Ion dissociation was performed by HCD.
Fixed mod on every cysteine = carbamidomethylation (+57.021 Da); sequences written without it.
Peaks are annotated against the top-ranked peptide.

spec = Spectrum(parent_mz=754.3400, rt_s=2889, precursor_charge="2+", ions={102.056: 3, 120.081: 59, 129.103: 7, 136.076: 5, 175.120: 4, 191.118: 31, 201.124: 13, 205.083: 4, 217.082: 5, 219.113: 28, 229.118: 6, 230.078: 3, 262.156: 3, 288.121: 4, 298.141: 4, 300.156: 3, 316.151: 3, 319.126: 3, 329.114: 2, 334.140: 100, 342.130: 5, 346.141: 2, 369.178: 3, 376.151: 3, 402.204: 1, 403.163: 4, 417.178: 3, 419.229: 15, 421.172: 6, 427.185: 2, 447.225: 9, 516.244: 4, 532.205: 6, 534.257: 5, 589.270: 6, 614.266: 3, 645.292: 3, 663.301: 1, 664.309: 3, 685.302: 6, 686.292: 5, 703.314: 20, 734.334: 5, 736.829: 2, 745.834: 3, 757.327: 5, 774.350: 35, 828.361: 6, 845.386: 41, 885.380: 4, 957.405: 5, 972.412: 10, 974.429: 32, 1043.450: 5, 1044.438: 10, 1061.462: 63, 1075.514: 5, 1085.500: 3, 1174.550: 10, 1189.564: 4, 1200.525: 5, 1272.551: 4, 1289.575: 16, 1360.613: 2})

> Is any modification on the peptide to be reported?
Modifications to report: none.

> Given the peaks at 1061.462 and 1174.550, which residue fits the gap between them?
The gap equals 113.088 and corresponds to leucine or isoleucine (L/I), which has a residue mass of 113.084.

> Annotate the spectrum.
205.083	y2 +DA
319.126	y3 +N
589.270	y5 +RN
703.314	y6 +N
774.350	y7 +A
845.386	y8 +A
974.429	y9 +E
1061.462	y10 +S
1174.550	y11 +L
1289.575	y12 +D
645.292	y12^2
1360.613	y13 +A
219.113	b2 +FA
334.140	b3 +D
447.225	b4 +L
534.257	b5 +S
663.301	b6 +E
734.334	b7 +A
1075.514	b10 +ANR
1189.564	b11 +N
685.302	y6-H2O
686.292	y6-NH3
757.327	y7-NH3
828.361	y8-NH3
957.405	y9-NH3
1043.450	y10-H2O
1044.438	y10-NH3
1272.551	y12-NH3
516.244	b5-H2O
191.118	a2
419.229	a4
745.834	p-NH3^2
201.124	internal LS
217.082	internal SE
229.118	internal DL
230.078	internal ND
288.121	internal SEA
298.141	internal DLS-H2O
300.156	internal ADL
316.151	internal DLS
102.056	immonium E
120.081	immonium F

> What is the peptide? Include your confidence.
FADLSEAANRNNDA
Posterior probability: 0.99

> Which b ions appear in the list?
b2, b3, b4, b5, b6, b7, b10 and b11.

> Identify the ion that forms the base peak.
The identity of the m/z 334.140 peak is b3: the first 3 residues (FAD), charge 1+.

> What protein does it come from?
Vimentin (VIM, P08670), residues 295 to 308.

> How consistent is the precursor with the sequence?
The computed m/z is 754.3422; the error is therefore -3.0 ppm.